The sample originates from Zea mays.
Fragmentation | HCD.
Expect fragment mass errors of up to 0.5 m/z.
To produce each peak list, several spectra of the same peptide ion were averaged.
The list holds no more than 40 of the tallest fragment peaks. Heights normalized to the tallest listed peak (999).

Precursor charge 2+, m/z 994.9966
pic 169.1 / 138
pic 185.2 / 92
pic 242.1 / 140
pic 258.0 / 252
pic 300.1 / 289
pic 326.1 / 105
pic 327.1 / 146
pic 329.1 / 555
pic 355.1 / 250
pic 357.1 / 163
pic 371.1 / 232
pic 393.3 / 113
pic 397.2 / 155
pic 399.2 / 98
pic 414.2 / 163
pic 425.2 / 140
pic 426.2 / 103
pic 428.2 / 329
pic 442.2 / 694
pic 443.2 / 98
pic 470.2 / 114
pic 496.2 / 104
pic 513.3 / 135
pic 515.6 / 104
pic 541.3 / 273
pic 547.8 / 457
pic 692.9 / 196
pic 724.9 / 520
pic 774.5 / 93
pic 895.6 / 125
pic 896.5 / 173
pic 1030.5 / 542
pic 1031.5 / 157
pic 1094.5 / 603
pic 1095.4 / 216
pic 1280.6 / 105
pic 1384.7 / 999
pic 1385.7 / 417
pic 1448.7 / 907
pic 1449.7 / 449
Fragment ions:
* 393.3 = y3
* 1094.5 = y10
* 547.8 = y10^2
* 1280.6 = y12
* 1448.7 = y14
* 724.9 = y14^2
* 774.5 = y15^2
* 185.2 = b2
* 300.1 = b3
* 371.1 = b4
* 442.2 = b5
* 541.3 = b6
* 425.2 = b5-NH3
* 414.2 = a5
* 513.3 = a6
* 443.2 = b5+i
* 1095.4 = y10+i
* 1449.7 = y14+i
What it could be: {"ALDAAVPAGEPPAALHDAM[Oxidation]R": "fairly high"}
PTMs: oxidation on M19; Elemental formula: C85H137N25O28S; Calculated mass: 1987.9786 Da